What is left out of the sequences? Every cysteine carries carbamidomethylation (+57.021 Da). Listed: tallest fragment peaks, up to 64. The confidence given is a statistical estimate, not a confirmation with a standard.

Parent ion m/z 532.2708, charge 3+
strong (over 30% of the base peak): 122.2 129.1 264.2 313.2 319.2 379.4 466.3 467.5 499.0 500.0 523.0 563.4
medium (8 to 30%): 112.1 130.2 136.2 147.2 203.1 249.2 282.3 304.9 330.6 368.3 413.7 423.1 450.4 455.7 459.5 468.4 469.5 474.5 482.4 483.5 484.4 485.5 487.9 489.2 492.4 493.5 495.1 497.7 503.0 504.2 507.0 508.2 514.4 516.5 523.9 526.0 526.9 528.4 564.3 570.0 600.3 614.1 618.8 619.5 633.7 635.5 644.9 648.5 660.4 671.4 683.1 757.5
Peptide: TEKPSKS[+79.9663]PPPPPPR
ID confidence: fairly high, 95%
Mods: phosphorylation on S7; Chemical formula: C68H112N19O23P; Error: -0.6 ppm; Explained intensity: 26%; Backbone bonds with an ion: 8 of 13; Protein match: SRC kinase signaling inhibitor 1 (SRCIN1, Q9C0H9); Position in protein: 997-1010; Order taken from the database: T1-E2, P4-K6, P12-R14
Peak identities: 466.3 = y4, 563.4 = y5, 282.3 = y5(2+), 660.4 = y6, 757.5 = y7, 379.4 = y7(2+), 618.8 = y11(2+), 683.1 = y12(2+), 671.4 = b6, 614.1 = b11(2+), 500.0 = parent-H3PO4(3+), 564.3 = y5 isotope

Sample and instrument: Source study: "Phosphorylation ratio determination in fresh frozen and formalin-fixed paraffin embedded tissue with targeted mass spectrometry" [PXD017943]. Taxon: Homo sapiens. Sample conditions: material: formalin-fixed paraffin-embedded brain tissue; clinical group: normal brain. MS used: Orbitrap Fusion Lumos. Fragment tolerance: 0.5 m/z.